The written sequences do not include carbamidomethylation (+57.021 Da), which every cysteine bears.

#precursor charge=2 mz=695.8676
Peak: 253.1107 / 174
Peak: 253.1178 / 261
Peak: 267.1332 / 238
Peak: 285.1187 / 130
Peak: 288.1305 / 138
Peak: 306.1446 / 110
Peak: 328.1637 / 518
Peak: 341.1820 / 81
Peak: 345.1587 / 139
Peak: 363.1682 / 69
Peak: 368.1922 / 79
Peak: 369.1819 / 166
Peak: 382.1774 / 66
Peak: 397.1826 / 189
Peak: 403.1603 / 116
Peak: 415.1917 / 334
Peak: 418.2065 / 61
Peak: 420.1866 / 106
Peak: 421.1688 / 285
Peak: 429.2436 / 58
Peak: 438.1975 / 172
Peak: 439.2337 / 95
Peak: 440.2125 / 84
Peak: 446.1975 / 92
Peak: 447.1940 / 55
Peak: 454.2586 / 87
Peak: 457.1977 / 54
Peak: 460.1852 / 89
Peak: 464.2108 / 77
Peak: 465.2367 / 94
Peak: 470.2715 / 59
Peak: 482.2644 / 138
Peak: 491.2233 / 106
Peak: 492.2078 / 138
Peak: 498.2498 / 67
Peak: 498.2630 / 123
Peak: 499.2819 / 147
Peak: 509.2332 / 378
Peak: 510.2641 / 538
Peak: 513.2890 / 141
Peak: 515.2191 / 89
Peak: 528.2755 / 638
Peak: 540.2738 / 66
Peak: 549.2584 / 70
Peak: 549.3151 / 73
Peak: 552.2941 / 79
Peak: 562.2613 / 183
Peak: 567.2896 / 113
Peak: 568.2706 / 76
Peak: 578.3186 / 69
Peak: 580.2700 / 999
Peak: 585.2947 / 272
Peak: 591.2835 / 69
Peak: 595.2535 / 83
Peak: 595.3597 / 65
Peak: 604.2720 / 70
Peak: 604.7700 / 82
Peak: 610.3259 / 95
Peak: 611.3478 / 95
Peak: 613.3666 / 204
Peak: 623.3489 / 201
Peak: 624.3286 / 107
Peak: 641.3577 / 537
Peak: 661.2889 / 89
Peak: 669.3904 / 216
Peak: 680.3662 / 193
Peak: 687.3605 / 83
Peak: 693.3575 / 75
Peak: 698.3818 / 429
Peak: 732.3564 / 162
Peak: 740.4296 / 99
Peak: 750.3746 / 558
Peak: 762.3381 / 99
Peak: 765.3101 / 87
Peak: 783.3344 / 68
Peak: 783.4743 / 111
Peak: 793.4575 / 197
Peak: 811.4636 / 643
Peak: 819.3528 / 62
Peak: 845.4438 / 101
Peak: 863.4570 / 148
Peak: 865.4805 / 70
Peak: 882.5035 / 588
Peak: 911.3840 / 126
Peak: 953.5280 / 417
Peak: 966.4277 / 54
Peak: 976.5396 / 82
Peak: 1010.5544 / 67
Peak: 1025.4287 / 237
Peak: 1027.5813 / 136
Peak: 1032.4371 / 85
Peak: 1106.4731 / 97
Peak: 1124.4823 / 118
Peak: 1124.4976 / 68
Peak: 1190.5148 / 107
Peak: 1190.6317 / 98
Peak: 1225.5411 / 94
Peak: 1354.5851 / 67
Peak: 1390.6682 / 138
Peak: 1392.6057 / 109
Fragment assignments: 253.1178 y2+ +SF, 438.1975 y4+ +GQ, 509.2332 y5+ +A, 580.2700 y6+ +A, 693.3575 y7+ +I, 750.3746 y8+ +G, 863.4570 y9+ +I, 976.5396 y10+ +L, 328.1637 b4+, 415.1917 b5+ +S, 528.2755 b6+ +L, 641.3577 b7+ +I, 698.3818 b8+ +G, 811.4636 b9+ +I, 882.5035 b10+ +A, 953.5280 b11+ +A, 1010.5544 b12+ +G, 363.1682 y3-H2O+, 420.1866 y4-H2O+, 421.1688 y4-NH3+, 491.2233 y5-H2O+, 492.2078 y5-NH3+, 562.2613 y6-H2O+, 732.3564 y8-H2O+, 845.4438 y9-H2O+, 397.1826 b5-H2O+, 510.2641 b6-H2O+, 623.3489 b7-H2O+, 624.3286 b7-NH3+, 680.3662 b8-H2O+, 793.4575 b9-H2O+, 865.4805 b10-NH3+, 613.3666 a7+, 783.4743 a9+, 687.3605 p-NH3++
Sequence: AAQGSLIGIAAGQSF (0.99)
Theoretical neutral mass: 1389.7252 Da
Explained intensity: 60%
Bonds covered: 10 of 14
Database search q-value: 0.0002
Source protein: Outer membrane autotransporter barrel domain protein (Amuc_0687, B2UPY9)
Residues: 809-823
Species: Akkermansia muciniphila
Neutral mass: 1389.721 Da
Specificity: one end was not made by the enzyme

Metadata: Biological source: Akkermansia muciniphila ATCC BAA-835. Sample conditions: strain: ATCC BAA-835; treatment: monoculture; medium: BHI base medium; material: cell pellet; time: 24 h. The digest was prepared with trypsin. Instrument used: timsTOF Pro.